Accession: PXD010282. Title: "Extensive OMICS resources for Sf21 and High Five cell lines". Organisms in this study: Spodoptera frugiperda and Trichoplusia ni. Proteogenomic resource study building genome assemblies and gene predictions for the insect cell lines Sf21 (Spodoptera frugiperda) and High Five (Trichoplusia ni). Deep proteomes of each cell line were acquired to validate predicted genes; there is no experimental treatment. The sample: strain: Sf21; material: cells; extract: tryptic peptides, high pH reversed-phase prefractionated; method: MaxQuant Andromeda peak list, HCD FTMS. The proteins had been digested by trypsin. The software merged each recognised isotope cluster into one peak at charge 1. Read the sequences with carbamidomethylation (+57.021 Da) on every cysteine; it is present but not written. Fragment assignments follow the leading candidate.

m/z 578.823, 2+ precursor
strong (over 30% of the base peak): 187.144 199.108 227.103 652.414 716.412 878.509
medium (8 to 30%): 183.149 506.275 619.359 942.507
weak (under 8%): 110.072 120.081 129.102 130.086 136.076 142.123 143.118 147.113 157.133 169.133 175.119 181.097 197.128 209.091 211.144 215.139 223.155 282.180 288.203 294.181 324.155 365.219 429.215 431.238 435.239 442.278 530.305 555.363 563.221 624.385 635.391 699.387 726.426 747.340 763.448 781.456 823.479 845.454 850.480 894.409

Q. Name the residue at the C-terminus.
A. Arginine (R)

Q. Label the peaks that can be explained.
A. {"175.12": "y1", "288.20": "y2", "435.24": "y3", "506.28": "y4", "619.36": "y5", "716.41": "y6", "845.45": "y7", "942.51": "y8", "215.14": "b2", "442.28": "y4-CH4SO", "555.36": "y5-CH4SO", "652.41": "y6-CH4SO", "699.39": "y6-NH3", "781.46": "y7-CH4SO", "878.51": "y8-CH4SO", "197.13": "b2-H2O", "294.18": "b3-H2O", "187.14": "a2", "183.15": "int IP-CO", "199.11": "int PE-CO", "209.09": "int PE-H2O", "211.14": "int IP", "227.10": "int PE", "282.18": "int PIA", "324.16": "int PEP", "429.22": "int PIAM[Oxidation]"}

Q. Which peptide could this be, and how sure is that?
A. TIPEPIAM[Oxidation]IR (prob. 99%)

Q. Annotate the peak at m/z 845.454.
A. The peak at m/z 845.454 is y7: the last 7 residues (EPIAMIR), charge 1+.

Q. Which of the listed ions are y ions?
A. y1, y2, y3, y4, y5, y6, y7 and y8.

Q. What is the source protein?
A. SFRICE_004051 (SFRICE_004051, A0A2H1VHL2, Spodoptera frugiperda), residues 517 to 526; the same sequence is also encoded elsewhere (other genes: 1).